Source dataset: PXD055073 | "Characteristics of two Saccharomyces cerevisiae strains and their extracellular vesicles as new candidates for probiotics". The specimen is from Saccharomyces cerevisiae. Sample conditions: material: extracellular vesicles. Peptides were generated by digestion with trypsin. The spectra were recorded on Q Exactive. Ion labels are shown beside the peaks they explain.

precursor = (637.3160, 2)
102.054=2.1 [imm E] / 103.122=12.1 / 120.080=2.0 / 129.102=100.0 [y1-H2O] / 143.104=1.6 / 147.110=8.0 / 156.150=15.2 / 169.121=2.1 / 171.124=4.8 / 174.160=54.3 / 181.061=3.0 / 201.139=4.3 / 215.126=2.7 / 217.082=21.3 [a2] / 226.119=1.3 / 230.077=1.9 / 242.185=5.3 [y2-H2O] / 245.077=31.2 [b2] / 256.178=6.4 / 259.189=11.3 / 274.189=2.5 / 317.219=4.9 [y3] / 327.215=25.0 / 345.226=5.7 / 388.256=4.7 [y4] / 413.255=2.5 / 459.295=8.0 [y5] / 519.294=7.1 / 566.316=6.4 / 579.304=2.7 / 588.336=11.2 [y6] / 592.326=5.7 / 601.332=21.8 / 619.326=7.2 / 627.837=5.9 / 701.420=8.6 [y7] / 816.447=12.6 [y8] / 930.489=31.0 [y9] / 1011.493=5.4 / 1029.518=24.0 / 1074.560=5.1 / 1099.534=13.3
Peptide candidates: {"DEVNDLEAAGIK": "firm"}
Formula: C53H88N14O22
Calculated mass: 1272.6198 Da
Backbone bonds with an ion: 8 of 11
Organism: Saccharomyces cerevisiae
Order not shown by the fragments: D1-E2, G10-K12